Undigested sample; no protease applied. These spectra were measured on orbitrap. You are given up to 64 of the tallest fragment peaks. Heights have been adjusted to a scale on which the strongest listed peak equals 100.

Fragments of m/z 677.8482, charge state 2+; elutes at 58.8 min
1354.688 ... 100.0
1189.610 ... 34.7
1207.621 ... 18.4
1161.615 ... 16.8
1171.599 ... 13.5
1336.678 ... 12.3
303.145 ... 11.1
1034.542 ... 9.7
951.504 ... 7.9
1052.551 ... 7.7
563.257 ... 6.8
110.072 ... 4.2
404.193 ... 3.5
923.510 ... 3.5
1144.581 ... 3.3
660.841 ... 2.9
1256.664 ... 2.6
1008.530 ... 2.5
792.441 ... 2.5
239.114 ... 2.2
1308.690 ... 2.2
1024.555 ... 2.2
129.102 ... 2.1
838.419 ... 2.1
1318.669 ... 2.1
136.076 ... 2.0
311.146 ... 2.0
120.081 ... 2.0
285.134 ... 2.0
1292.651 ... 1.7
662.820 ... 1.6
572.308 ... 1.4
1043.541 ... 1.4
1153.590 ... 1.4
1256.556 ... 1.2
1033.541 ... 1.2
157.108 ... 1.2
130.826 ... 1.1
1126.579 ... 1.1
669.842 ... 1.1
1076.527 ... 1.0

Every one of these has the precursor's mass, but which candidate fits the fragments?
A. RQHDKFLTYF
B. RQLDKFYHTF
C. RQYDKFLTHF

Choose C, RQYDKFLTHF.

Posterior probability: 0.99
Ion assignments:
- p+, 1354.688
- b9+, 1189.610
- a9+, 1161.615
- b9-H2O+, 1171.599
- y2+, 303.145
- b8-H2O+, 1034.542
- b7+, 951.504
- b8+, 1052.551
- b4+, 563.257
- imm(H), 110.072
- y3+, 404.193
- a7+, 923.510
- y6+, 792.441
- a8+, 1024.555
- b6+, 838.419
- imm(Y), 136.076
- imm(F), 120.081
- y2-H2O+, 285.134